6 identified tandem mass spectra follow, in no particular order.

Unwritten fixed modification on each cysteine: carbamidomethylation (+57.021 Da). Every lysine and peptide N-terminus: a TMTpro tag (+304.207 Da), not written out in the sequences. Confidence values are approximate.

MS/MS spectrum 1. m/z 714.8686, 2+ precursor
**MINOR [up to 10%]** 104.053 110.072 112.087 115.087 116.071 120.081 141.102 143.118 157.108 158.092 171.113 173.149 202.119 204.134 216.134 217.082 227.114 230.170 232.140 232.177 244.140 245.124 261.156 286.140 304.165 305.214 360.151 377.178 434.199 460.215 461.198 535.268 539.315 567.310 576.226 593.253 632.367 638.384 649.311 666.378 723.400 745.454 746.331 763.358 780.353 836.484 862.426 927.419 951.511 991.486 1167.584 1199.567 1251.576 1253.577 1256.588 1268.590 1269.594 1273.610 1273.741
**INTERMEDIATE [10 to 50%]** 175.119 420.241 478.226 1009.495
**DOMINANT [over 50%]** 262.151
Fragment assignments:
175.119	y1
262.151	y2
377.178	y3
478.226	y4
593.253	y5
763.358	y7
862.426	y8
1009.495	y9
420.241	b1
567.310	b2
666.378	b3
723.400	b4
836.484	b5
951.511	b6
1167.584	b8
157.108	y1-H2O
158.092	y1-NH3
244.140	y2-H2O
245.124	y2-NH3
360.151	y3-NH3
460.215	y4-H2O
461.198	y4-NH3
576.226	y5-NH3
746.331	y7-NH3
991.486	y9-H2O
539.315	a2
638.384	a3
143.118	internal-GL-CO
171.113	internal-GL
217.082	internal-DT
286.140	internal-GLD
304.165	internal-FVG
112.087	immonium R-NH3
120.081	immonium F
305.214	whole tag
ID: DFVGLDTDSR 0.99
Modifications: only the fixed ones | Chemical formula: C55[13C]7H98N14[15N]2O22 | Taxon: Homo sapiens

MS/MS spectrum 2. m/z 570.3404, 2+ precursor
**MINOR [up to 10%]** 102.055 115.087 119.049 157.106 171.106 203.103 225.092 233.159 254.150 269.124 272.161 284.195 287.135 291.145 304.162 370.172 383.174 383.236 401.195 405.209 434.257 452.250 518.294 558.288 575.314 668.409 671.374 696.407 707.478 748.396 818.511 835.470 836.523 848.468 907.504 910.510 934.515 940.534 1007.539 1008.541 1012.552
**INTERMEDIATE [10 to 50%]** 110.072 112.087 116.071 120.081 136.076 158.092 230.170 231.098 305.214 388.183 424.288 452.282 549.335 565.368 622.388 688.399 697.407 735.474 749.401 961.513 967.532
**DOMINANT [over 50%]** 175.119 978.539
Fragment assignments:
175.119	y1
304.162	y2
405.209	y3
518.294	y4
575.314	y5
688.399	y6
452.282	b1
565.368	b2
622.388	b3
735.474	b4
836.523	b5
158.092	y1-NH3
287.135	y2-NH3
388.183	y3-NH3
558.288	y5-NH3
671.374	y6-NH3
818.511	b5-H2O
424.288	a1
707.478	a4
203.103	internal-TE-CO
231.098	internal-TE
254.150	internal-GLT-H2O
272.161	internal-GLT
284.195	internal-LGL
102.055	immonium E
112.087	immonium R-NH3
120.081	immonium F
305.214	whole tag
ID: FLGLTER 0.99
Modifications: only the fixed ones | Chemical formula: C46[13C]7H87N11[15N]2O14 | Taxon: Homo sapiens

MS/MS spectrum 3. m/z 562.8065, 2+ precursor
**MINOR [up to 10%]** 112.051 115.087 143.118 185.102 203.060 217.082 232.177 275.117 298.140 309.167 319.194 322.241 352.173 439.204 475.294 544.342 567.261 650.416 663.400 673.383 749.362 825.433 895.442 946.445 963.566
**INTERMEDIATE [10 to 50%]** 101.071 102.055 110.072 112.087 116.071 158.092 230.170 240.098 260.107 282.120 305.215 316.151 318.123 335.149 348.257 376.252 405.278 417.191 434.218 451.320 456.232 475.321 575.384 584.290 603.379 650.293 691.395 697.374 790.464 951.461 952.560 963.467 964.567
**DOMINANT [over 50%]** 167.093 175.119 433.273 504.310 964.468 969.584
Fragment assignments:
175.119	y1
335.149	y2
434.218	y3
650.293	y5
749.362	y6
376.252	b1
475.321	b2
691.395	b4
790.464	b5
158.092	y1-NH3
318.123	y2-NH3
417.191	y3-NH3
544.342	b3-H2O
673.383	b4-H2O
348.257	a1
663.400	a4
298.140	internal-VSE-H2O
316.151	internal-VSE
102.055	immonium E
112.087	immonium R-NH3
305.215	whole tag
ID: AVSEVCR 0.95
Modifications: only the fixed ones | Chemical formula: C40[13C]7H82N12[15N]2O15S | Taxon: Homo sapiens

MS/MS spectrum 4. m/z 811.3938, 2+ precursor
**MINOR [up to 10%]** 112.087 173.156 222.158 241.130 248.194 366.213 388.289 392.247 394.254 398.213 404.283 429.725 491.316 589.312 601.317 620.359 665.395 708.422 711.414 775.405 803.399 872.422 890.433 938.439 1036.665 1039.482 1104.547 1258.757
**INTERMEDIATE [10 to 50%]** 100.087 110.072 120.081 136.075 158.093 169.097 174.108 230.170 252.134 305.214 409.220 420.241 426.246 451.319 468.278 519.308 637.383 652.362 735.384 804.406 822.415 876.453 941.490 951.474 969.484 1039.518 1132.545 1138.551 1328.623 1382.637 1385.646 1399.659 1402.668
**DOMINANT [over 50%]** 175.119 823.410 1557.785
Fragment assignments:
175.119	y1
420.241	b1
519.308	b2
620.359	b3
735.384	b4
822.415	b5
969.484	b6
1132.545	b7
158.093	y1-NH3
426.246	y4-CH4SO
589.312	y5-CH4SO
823.410	y7-CH4SO
938.439	y8-CH4SO
1039.482	y9-CH4SO
1138.551	y10-CH4SO
804.406	b5-H2O
951.474	b6-H2O
392.247	a1
491.316	a2
941.490	a6
1104.547	a7
112.087	immonium R-NH3
120.081	immonium F
136.075	immonium Y
305.214	whole tag
ID: DVTDSFYPAM(+15.99)R 0.99
Modifications: oxidation on M10 | Chemical formula: C65[13C]7H109N15[15N]2O23S | Taxon: Homo sapiens

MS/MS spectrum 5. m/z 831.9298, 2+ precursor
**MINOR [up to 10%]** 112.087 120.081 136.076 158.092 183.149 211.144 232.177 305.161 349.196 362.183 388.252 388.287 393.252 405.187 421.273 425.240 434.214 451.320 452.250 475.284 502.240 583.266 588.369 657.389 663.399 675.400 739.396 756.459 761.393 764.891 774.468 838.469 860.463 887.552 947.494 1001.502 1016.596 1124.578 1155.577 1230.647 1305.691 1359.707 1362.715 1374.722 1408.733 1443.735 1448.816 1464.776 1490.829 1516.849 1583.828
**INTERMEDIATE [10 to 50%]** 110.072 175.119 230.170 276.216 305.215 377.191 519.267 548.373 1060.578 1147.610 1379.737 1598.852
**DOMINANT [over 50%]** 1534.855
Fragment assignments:
175.119	y1
583.266	y5
1124.578	y10
452.250	b1
739.396	b4
838.469	b5
158.092	y1-NH3
305.161	y2-NH3
362.183	y3-NH3
519.267	y5-CH4SO
761.393	y7-CH4SO
860.463	y8-CH4SO
947.494	y9-CH4SO
1060.578	y10-CH4SO
1147.610	y11-CH4SO
475.284	b2-CH4SO
588.369	b3-CH4SO
675.400	b4-CH4SO
774.468	b5-CH4SO
887.552	b6-CH4SO
1016.596	b7-CH4SO
112.087	immonium R-NH3
120.081	immonium F
305.215	whole tag
ID: M(+15.99)SLSVLEGM(+15.99)GFR 0.90
Modifications: oxidation on M1 and oxidation on M9 | Chemical formula: C65[13C]7H120N16[15N]2O22S2 | Taxon: Homo sapiens

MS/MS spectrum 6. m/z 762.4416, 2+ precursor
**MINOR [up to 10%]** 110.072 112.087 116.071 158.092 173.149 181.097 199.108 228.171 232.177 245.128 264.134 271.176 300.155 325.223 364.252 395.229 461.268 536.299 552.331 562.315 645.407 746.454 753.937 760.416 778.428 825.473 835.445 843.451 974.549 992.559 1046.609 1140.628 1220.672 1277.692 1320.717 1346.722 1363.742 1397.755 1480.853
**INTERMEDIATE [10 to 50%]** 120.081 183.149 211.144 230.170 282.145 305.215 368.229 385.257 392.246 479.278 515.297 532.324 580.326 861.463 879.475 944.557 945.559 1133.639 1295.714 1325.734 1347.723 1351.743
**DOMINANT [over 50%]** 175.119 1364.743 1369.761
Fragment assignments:
175.119	y1
385.257	y3
532.324	y4
645.407	y5
746.454	y6
944.557	y8
392.246	b1
479.278	b2
580.326	b3
778.428	b5
879.475	b6
992.559	b7
158.092	y1-NH3
271.176	y2-NH3
368.229	y3-NH3
515.297	y4-NH3
461.268	b2-H2O
562.315	b3-H2O
760.416	b5-H2O
861.463	b6-H2O
974.549	b7-H2O
364.252	a1
552.331	a3
181.097	internal-TP-H2O
183.149	internal-PI-CO
199.108	internal-TP
211.144	internal-PI
245.128	internal-FP
282.145	internal-TPT-H2O
300.155	internal-TPT
112.087	immonium R-NH3
120.081	immonium F
305.215	whole tag
ID: SSTPTTIFPIR 0.99
Modifications: only the fixed ones | Chemical formula: C63[13C]7H115N15[15N]2O20 | Taxon: Homo sapiens

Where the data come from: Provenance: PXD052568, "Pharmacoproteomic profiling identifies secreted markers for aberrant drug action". Sample organism: Homo sapiens. Proteolysis: trypsin.